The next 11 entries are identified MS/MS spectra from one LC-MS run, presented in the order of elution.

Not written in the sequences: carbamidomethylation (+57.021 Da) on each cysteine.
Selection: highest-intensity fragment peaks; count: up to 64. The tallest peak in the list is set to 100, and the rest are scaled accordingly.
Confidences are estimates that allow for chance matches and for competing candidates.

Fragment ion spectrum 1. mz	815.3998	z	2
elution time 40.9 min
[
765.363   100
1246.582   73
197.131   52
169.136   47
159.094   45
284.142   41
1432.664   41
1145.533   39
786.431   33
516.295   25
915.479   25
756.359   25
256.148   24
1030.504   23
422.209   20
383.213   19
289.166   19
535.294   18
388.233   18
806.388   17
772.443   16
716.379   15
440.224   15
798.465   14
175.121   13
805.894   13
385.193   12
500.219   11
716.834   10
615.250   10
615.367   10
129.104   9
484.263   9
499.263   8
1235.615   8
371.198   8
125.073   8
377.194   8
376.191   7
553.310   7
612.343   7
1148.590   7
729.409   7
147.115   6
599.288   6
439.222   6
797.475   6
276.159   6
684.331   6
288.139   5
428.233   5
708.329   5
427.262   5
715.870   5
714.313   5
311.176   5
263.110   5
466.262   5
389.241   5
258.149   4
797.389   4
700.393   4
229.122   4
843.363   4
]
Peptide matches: {"VPWTDDEGNVQVNR isolated at M+1": "99%"}
Modifications: none
Formula: C69H105N21O25
Bonds covered: 13 of 13
Neutral mass: 1628.785 Da (M+1 peak)
Stretches of unproven order: none
Assigned peaks:
765.363 y(13)++
1246.582 y(11)
197.131 b(2)
169.136 a(2)
159.094 W immonium
284.142 internal-PW
1432.664 y(12)
1145.533 y(10)
786.431 y(7)
516.295 y(4)
915.479 y(8)
756.359 y(13)-H2O++
256.148 internal-PW-CO
1030.504 y(9)
383.213 b(3)
289.166 y(2)
388.233 y(3)
806.388 precursor-NH3++
175.121 y(1)
805.894 precursor-H2O++
385.193 internal-PWT
500.219 internal-PWTD
716.834 y(12)++
615.250 internal-PWTDD
615.367 y(5)
484.263 b(4)
729.409 y(6)
599.288 b(5)
288.139 internal-WT
708.329 y(12)-NH3++
714.313 b(6)
843.363 b(7)

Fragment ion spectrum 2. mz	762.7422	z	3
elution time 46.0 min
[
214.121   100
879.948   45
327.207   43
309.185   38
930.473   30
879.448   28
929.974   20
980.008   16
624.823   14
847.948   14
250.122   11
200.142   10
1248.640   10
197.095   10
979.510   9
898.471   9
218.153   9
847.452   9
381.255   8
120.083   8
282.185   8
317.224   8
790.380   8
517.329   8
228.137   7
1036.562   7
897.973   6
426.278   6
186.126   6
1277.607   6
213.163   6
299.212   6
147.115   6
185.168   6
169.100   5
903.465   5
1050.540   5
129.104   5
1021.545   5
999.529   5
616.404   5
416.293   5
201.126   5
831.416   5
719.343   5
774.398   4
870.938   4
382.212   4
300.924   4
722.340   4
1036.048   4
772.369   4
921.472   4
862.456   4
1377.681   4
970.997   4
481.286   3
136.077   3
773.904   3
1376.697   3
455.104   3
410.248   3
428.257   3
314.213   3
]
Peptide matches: {"VNIVTPNGLVYDHNANM[Oxidation]VVAK isolated at M+2": "95%"}
Modifications: oxidation on M17
Formula: C100H162N28O31S
Bonds covered: 11 of 20
Neutral mass: 2285.205 Da (M+2 peak)
Stretches of unproven order: V1-N2, P6-N7, G8-V10, Y11-H13, N14-M17
Assigned peaks:
214.121 b(2)
879.948 y(16)++ 13C
327.207 b(3)
930.473 y(17)++ 13C
879.448 y(16)++
929.974 y(17)++
980.008 y(18)++ 13C
847.948 y(16)-CH4SO++ 13C
200.142 y(2)-H2O
197.095 b(2)-NH3
979.510 y(18)++
898.471 y(17)-CH4SO++ 13C
218.153 y(2)
847.452 y(16)-CH4SO++
317.224 y(3)
228.137 internal-NI
897.973 y(17)-CH4SO++
426.278 b(4)
186.126 a(2)
1277.607 y(11)
213.163 internal-IV
299.212 a(3)
147.115 y(1)
185.168 internal-IV-CO
129.104 y(1)-H2O
416.293 y(4)
201.126 y(2)-NH3
870.938 y(16)-NH3++
382.212 internal-PNGL
1036.048 y(19)++
862.456 y(8)
970.997 y(18)-NH3++
481.286 internal-PNGLV
136.077 Y immonium
773.904 y(14)++
428.257 internal-NIVT
314.213 internal-IVT

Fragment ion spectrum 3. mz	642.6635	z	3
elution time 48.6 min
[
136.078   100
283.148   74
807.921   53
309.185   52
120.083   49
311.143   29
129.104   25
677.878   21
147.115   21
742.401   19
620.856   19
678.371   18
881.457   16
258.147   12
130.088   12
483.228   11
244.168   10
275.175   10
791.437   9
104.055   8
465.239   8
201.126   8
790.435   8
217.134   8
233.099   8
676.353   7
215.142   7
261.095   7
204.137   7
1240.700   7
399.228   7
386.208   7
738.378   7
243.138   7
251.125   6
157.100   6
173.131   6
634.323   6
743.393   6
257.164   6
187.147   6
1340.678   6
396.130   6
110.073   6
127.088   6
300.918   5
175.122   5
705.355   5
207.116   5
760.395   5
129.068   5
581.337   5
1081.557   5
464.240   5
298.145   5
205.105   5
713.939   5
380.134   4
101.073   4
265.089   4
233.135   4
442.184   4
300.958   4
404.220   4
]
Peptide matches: {"YFMENPELRVEIEQK isolated at M+1": "99%"}
Modifications: none
Formula: C86H133N21O27S
Bonds covered: 8 of 14
Neutral mass: 1924.969 Da (M+1 peak)
Stretches of unproven order: P6-I12
Assigned peaks:
136.078 Y immonium
283.148 a(2)
807.921 y(13)++
120.083 F immonium
311.143 b(2)
129.104 y(1)-H2O
677.878 y(11)++
147.115 y(1)
742.401 y(12)++
620.856 y(10)++
881.457 y(14)++
258.147 y(2)-NH3
130.088 y(1)-NH3
275.175 y(2)
104.055 M immonium
233.099 internal-ME-CO
215.142 internal-EL-CO
261.095 internal-ME
1240.700 y(10)
386.208 y(3)-H2O
243.138 internal-EL
257.164 y(2)-H2O
101.073 Q immonium
442.184 b(3)
404.220 y(3)

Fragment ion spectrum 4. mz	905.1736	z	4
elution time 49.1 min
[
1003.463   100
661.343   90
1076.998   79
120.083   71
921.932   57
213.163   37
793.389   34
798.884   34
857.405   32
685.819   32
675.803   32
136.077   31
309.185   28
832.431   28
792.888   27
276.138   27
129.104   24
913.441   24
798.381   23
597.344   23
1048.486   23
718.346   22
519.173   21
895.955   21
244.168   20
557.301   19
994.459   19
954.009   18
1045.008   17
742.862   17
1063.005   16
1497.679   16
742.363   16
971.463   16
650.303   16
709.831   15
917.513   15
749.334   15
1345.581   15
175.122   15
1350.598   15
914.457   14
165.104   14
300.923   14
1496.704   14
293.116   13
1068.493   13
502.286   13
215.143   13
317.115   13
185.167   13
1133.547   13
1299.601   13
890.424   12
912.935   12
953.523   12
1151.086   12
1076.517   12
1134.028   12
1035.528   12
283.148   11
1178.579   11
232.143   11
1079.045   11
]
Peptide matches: {"FQKEEGISDSNDLFYEETLAGGHGTNDPEM[Oxidation]LR isolated at M+2": "90%"}
Modifications: oxidation on M30
Formula: C154H231N41O58S
Bonds covered: 15 of 31
Neutral mass: 3616.665 Da (M+2 peak)
Stretches of unproven order: F1-Q2, K3-I7, S8-D12, G21-H23, G24-T25, N26-D27, P28-L31
Assigned peaks:
1003.463 y(18)++
661.343 y(5)
1076.998 y(19)++
120.083 F immonium
921.932 y(17)++
793.389 y(15)++ 13C
857.405 y(16)++
685.819 y(13)++
675.803 b(12)++
136.077 Y immonium
832.431 b(7)
792.888 y(15)++
276.138 b(2)
597.344 y(5)-CH4SO
1048.486 y(9)
994.459 y(18)-H2O++
742.862 y(14)++ 13C
742.363 y(14)++
971.463 y(18)-CH4SO++
650.303 y(12)++
175.122 y(1)
1350.598 b(12)
293.116 internal-YE
1068.493 y(19)-NH3++
215.143 internal-TL
317.115 internal-DSN
1133.547 y(20)++
1299.601 y(12)
890.424 y(7)

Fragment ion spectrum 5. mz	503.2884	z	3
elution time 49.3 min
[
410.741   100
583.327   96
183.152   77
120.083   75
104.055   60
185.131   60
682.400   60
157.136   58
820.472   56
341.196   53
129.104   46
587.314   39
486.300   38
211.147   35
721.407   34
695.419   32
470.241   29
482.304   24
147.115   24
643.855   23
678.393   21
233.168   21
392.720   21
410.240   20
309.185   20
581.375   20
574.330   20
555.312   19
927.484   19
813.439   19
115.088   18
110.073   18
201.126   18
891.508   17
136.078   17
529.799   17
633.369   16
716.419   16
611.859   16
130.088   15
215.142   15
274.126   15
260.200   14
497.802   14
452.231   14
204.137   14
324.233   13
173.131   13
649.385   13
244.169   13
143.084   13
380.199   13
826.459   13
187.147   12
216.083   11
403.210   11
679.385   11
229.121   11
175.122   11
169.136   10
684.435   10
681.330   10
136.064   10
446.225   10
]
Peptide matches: {"PILTGVNMVIEHGK": "99%"}
Modifications: none
Formula: C67H114N18O19S
Bonds covered: 11 of 13
Neutral mass: 1506.843 Da
Stretches of unproven order: P1-I2, T4-G5
Assigned peaks:
583.327 y(5)
183.152 a(2)
104.055 M immonium
682.400 y(6)
341.196 y(3)
129.104 y(1)-H2O
211.147 b(2)
695.419 b(7)
470.241 y(4)
482.304 b(5)
147.115 y(1)
643.855 b(12)-H2O++
678.393 b(7)-NH3
581.375 b(6)
927.484 y(8)
813.439 y(7)
110.073 H immonium
130.088 y(1)-NH3
215.142 internal-LT
452.231 y(4)-H2O
204.137 y(2)
324.233 b(3)
380.199 internal-IEH
826.459 b(8)
187.147 internal-LT-CO

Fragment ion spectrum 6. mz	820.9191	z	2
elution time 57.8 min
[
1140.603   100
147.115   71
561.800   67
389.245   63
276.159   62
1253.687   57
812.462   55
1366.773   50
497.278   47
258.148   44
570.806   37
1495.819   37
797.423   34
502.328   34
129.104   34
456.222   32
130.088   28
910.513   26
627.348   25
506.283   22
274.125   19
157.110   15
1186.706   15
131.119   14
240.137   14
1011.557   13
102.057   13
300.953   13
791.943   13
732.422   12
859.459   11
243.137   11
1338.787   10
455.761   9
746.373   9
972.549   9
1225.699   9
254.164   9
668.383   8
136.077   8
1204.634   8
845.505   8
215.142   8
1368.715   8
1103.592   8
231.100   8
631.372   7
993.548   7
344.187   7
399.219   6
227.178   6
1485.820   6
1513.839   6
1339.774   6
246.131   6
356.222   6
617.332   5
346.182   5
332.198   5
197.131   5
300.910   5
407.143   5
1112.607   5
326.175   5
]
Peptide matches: {"LCYTMLLEN[Deamidated]GLNAK": "85%"}
Modifications: deamidation on N9
Formula: C71H117N17O23S2
Bonds covered: 9 of 13
Neutral mass: 1639.824 Da
Stretches of unproven order: L1-C2, N9-L11, N12-A13
Assigned peaks:
147.115 y(1)
129.104 y(1)-H2O
130.088 y(1)-NH3
274.125 b(2)
102.057 E immonium
859.459 y(8)
746.373 y(7)
972.549 y(9)
136.077 Y immonium
1204.634 y(11)
1103.592 y(10)
246.131 a(2)
617.332 y(6)
332.198 y(3)

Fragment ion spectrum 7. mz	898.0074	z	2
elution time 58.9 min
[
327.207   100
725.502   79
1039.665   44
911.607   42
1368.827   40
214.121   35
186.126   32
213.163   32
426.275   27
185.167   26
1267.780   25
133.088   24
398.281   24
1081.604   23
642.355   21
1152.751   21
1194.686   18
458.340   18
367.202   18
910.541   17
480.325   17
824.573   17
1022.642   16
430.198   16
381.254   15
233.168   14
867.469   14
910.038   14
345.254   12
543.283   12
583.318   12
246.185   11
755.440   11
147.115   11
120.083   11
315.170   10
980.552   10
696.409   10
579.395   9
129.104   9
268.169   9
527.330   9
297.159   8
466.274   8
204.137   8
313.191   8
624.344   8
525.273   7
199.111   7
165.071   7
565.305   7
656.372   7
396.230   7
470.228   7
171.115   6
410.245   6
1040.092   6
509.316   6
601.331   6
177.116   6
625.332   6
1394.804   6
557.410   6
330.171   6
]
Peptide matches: {"TPTTSLLTITSNVVYGK": "99%"}
Modifications: none
Formula: C80H135N19O27
Bonds covered: 10 of 16
Neutral mass: 1794.000 Da
Stretches of unproven order: T1-P2, S5-L6, T10-V13
Assigned peaks:
186.126 y(2)-H2O
1081.604 y(10)
1194.686 y(11)
367.202 y(3)
910.541 b(9)-H2O
867.469 y(8)
583.318 b(6)-H2O
147.115 y(1)
980.552 y(9)
696.409 b(7)-H2O
129.104 y(1)-H2O
466.274 y(4)
204.137 y(2)
199.111 b(2)
470.228 b(5)-H2O
171.115 a(2)
601.331 b(6)
1394.804 y(13)

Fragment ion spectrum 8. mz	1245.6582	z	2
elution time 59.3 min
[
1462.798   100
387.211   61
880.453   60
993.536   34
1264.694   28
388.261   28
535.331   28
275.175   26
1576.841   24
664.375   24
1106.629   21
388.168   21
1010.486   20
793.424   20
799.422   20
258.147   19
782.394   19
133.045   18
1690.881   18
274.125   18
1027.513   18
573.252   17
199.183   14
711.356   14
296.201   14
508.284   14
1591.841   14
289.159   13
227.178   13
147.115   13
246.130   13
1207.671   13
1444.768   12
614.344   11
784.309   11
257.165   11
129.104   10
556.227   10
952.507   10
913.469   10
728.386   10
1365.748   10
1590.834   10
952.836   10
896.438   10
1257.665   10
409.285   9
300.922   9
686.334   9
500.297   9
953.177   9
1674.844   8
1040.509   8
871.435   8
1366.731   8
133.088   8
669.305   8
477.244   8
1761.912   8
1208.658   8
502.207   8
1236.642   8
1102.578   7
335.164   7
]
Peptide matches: {"LICLNNANNPTGTLLSEEFLQK isolated at M+1": "99%"}
Modifications: only the fixed ones
Formula: C108H177N29O36S
Bonds covered: 20 of 21
Neutral mass: 2489.302 Da (M+1 peak)
Stretches of unproven order: none
Assigned peaks:
1462.798 y(13)
387.211 b(3)
880.453 y(7)
993.536 y(8)
1264.694 y(11)
388.261 y(3)
535.331 y(4)
275.175 y(2)
1576.841 y(14)
664.375 y(5)
1106.629 y(9)
388.168 internal-CLN
1010.486 b(9)-NH3
793.424 y(6)
799.422 b(7)
258.147 y(2)-NH3
782.394 b(7)-NH3
133.045 C(cam) immonium
1690.881 y(15)
274.125 internal-IC
1027.513 b(9)
199.183 a(2)
711.356 b(6)-NH3
1591.841 b(15)-H2O
227.178 b(2)
147.115 y(1)
246.130 internal-IC-CO
1207.671 y(10)
614.344 b(5)
257.165 y(2)-H2O
129.104 y(1)-H2O
913.469 b(8)
728.386 b(6)
1365.748 y(12)
896.438 b(8)-NH3
500.297 b(4)
1761.912 y(16)
1236.642 precursor-NH3++

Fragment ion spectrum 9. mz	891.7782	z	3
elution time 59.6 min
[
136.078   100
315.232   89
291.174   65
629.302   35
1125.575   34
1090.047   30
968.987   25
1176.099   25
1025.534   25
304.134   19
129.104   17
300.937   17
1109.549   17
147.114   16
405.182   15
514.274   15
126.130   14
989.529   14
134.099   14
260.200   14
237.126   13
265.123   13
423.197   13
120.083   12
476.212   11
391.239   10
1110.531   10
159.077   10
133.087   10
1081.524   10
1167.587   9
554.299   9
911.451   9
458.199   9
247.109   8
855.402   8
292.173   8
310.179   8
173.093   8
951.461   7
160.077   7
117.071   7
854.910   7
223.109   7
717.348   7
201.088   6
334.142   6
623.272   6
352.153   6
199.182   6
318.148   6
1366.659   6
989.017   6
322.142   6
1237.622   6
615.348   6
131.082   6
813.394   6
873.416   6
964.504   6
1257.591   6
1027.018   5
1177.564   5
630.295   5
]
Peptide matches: {"ASYTAEIDLNDLEKGTYAYYMLK isolated at M+1": "99%"}
Modifications: none
Formula: C121H182N26O40S
Bonds covered: 16 of 22
Neutral mass: 2672.313 Da (M+1 peak)
Stretches of unproven order: A1-S2, N10-L12, G15-T16, Y17-Y19
Assigned peaks:
136.078 Y immonium
1125.575 y(19)++
1090.047 y(18)++
968.987 y(16)++
1176.099 y(20)++
1025.534 y(17)++
304.134 b(3)-H2O
129.104 y(1)-H2O
1109.549 y(9)
147.114 y(1)
405.182 b(4)-H2O
260.200 y(2)
423.197 b(4)
476.212 b(5)-H2O
391.239 y(3)
159.077 b(2)
1081.524 y(18)-NH3++
1167.587 y(20)-NH3++
554.299 y(4)
911.451 y(15)++
173.093 internal-TA
951.461 y(7)
854.910 y(14)++
201.088 internal-AE
334.142 internal-SYT-H2O
623.272 b(6)
352.153 internal-SYT
1366.659 y(11)
322.142 b(3)
1237.622 y(10)
131.082 a(2)
1257.591 y(21)++

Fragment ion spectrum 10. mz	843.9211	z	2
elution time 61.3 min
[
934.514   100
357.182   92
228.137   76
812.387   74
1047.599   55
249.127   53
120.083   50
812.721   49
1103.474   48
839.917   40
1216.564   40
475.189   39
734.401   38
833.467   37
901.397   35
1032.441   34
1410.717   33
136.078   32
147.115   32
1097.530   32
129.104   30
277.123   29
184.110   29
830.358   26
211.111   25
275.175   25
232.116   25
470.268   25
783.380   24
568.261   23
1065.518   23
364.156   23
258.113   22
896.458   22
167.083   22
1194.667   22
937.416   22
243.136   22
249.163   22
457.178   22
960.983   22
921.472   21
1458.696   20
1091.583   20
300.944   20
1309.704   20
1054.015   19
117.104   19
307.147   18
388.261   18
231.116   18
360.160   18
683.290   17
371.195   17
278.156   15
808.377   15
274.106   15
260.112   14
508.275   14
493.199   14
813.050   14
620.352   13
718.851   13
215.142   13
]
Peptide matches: {"VQEILAMAFDNFCK isolated at M+1": "99%"}
Modifications: only the fixed ones
Formula: C75H116N18O22S2
Bonds covered: 11 of 13
Neutral mass: 1685.828 Da (M+1 peak)
Stretches of unproven order: V1-Q2, N11-F12
Assigned peaks:
357.182 b(3)
228.137 b(2)
120.083 F immonium
1103.474 y(9)
1216.564 y(10)
901.397 y(7)
1032.441 y(8)
147.115 y(1)
129.104 y(1)-H2O
830.358 y(6)
211.111 b(2)-NH3
470.268 b(4)
568.261 y(4)
1458.696 y(12)
307.147 y(2)
683.290 y(5)
371.195 internal-QEI

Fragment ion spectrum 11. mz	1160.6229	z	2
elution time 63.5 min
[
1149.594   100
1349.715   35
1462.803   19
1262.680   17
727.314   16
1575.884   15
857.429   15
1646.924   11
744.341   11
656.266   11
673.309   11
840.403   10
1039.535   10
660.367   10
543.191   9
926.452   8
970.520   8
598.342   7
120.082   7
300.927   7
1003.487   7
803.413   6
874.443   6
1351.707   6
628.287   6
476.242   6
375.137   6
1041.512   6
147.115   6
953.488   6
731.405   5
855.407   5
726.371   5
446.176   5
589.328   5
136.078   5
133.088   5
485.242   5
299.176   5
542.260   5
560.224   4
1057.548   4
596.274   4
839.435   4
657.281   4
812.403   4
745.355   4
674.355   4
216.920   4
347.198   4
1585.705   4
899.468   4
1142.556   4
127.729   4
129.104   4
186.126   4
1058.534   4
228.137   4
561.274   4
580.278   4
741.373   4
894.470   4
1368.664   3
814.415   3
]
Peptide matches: {"MGADANLALLSIPGTYAALEAEK isolated at M+1": "99%"}
Modifications: none
Formula: C102H167N25O34S
Bonds covered: 16 of 22
Neutral mass: 2319.231 Da (M+1 peak)
Stretches of unproven order: M1-D4, P13-T15, A21-E22
Assigned peaks:
1149.594 y(11)
1349.715 y(13)
1462.803 y(14)
1262.680 y(12)
727.314 b(8)-NH3
1575.884 y(15)
857.429 b(9)
1646.924 y(16)
744.341 b(8)
673.309 b(7)
840.403 b(9)-NH3
1039.535 b(11)-H2O
660.367 y(6)
543.191 b(6)-NH3
970.520 b(10)
476.242 y(4)
375.137 b(4)
147.115 y(1)
953.488 b(10)-NH3
731.405 y(7)
446.176 b(5)
589.328 y(5)
136.078 Y immonium
299.176 internal-ANL
560.224 b(6)
1057.548 b(11)
347.198 y(3)
129.104 y(1)-H2O
228.137 internal-NL
561.274 internal-PGTYAA
894.470 y(8)

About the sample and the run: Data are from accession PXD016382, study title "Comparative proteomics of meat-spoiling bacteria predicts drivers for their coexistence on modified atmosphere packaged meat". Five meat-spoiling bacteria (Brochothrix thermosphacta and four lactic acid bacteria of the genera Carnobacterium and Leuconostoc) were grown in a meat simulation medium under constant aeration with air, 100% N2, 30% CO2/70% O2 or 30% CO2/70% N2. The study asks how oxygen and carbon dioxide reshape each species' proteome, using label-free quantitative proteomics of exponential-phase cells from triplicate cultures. Sample conditions: material: bacterial cells; medium: meat simulation medium; time: exponential growth phase. Protease used: trypsin. Instrument used: Q Exactive HF-X. Fragmentation used: HCD.